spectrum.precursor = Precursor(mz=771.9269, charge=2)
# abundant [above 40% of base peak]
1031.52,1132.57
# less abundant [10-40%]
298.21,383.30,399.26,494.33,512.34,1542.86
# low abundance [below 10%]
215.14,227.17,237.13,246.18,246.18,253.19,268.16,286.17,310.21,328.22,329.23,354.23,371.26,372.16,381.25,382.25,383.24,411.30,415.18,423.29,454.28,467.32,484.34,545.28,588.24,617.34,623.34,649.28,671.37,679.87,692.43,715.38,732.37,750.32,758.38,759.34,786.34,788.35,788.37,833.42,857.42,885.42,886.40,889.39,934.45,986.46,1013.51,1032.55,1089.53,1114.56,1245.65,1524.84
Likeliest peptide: TLLLADEAATQALGR 55%
Measured neutral mass: 1541.839 Da
Identified fragments: 1031.52 is y10, 215.14 is b2, 328.22 is b3, 512.34 is b5, 1013.51 is y10-H2O, 310.21 is b3-H2O, 423.29 is b4-H2O, 494.33 is b5-H2O, 1542.86 is prec, 298.21 is int(LLA), 411.30 is int(LLLA)

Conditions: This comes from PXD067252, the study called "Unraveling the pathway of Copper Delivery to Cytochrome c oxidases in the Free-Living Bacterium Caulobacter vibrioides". The sample was prepared from Caulobacter vibrioides NA1000. The sample: strain: NA1000; material: whole cells. Protein cleavage by trypsin. The experiment used timsTOF Pro as its mass spectrometer.